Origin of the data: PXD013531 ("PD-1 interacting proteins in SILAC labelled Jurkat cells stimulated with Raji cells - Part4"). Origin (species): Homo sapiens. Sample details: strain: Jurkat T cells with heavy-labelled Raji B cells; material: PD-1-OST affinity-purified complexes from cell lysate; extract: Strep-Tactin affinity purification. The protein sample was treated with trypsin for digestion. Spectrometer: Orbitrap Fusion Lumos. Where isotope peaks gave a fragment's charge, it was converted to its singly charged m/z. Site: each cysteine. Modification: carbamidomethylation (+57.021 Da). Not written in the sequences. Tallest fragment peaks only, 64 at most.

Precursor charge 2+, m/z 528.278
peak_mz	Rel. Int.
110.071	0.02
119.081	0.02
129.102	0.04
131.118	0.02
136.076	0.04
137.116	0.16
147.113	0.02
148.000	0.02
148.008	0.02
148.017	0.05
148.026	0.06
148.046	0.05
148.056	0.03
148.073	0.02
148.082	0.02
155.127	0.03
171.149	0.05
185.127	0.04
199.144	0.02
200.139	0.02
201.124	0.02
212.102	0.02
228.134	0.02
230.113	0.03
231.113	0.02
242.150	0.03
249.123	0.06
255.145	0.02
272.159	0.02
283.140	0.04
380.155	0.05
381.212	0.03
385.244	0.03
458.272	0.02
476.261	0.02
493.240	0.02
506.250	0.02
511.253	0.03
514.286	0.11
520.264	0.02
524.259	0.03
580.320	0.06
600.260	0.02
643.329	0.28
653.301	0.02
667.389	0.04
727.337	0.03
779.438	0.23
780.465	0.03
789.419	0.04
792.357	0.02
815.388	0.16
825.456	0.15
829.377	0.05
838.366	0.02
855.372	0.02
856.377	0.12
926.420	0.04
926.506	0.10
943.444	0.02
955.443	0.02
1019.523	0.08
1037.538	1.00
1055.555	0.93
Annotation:
y1 185.13
y2 272.16
y3 385.24
y4 514.29
y5 643.33
y6 779.44
y7 926.51
b4-H2O 524.26
b5-H2O 653.30
a2 249.12
precursor 1055.56
Sequences that fit: {"EFK(+8)EEISR(+10)": "99%"}
Molecular formula: C33[13C]12H72N6[15N]6O16
Explained intensity: 38%
Backbone bonds with an ion: 7 of 7
Organism: Homo sapiens
Neutral mass: 1054.541 Da